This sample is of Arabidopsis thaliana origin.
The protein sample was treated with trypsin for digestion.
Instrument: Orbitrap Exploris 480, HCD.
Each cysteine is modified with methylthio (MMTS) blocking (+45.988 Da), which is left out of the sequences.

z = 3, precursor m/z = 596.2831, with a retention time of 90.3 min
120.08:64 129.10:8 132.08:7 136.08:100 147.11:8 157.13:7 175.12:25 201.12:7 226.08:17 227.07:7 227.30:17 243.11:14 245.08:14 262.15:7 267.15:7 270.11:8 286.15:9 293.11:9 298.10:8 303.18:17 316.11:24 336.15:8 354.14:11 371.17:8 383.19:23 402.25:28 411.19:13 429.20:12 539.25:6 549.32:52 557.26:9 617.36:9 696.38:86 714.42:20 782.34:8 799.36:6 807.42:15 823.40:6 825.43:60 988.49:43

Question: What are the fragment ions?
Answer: y1 = 175.12, y2 = 303.18, y3 = 402.25, y4 = 549.32, y5 = 696.38, y6 = 825.43, y7 = 988.49, b2 = 245.08, b3 = 316.11, b4 = 429.20, b5 = 557.26, b7 = 799.36, y2-NH3 = 286.15, y6-H2O = 807.42, b2-H2O = 227.07, b3-H2O = 298.10, b4-H2O = 411.19, b5-H2O = 539.25, b7-NH3 = 782.34, internal-QN = 243.11, internal-YE = 293.11, internal-QNQ = 371.17, immonium F = 120.08, immonium Y = 136.08

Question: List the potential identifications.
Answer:
* EDAIQNQYEFFVQR (99%)

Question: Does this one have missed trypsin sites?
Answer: Missed cleavages: none.

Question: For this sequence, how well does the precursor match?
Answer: The error is -2.7 ppm relative to the theoretical m/z of 596.2847.

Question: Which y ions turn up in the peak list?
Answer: y1, y2, y3, y4, y5, y6 and y7.